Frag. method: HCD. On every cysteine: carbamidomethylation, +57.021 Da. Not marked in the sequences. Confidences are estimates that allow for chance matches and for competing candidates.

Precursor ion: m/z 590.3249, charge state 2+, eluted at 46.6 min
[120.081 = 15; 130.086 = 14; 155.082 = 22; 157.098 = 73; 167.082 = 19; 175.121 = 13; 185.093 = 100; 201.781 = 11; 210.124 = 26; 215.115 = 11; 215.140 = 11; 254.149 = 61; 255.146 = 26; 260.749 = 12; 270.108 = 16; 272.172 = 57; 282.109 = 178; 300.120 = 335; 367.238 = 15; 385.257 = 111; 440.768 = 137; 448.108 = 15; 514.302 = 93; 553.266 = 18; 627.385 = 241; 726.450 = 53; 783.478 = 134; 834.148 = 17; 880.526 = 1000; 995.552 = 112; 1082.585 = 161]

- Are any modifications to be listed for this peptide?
  Yes, the following: deamidation on Q8.

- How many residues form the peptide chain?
  The peptide has 11 residues.

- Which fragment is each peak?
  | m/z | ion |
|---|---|
| 175.121 | y1 +R |
| 272.172 | y2 +P |
| 385.257 | y3 +L |
| 514.302 | y4 +Q(deam) |
| 627.385 | y5 +L |
| 726.450 | y6 +V |
| 783.478 | y7 +G |
| 880.526 | y8 +P |
| 440.768 | y8(2+) |
| 995.552 | y9 +D |
| 1082.585 | y10 +S |
| 185.093 | b2 +PS |
| 300.120 | b3 +D |
| 553.266 | b6 +PGV |
| 255.146 | y2-NH3 |
| 167.082 | b2-H2O |
| 282.109 | b3-H2O |
| 157.098 | a2 |
| 155.082 | internal PG |
| 254.149 | internal PGV |
| 270.108 | internal DPG |
| 367.238 | internal PGVL |

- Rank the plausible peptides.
  PSDPGVLQ(deam)LPR
Match probability: 99%
Runners-up: none in contention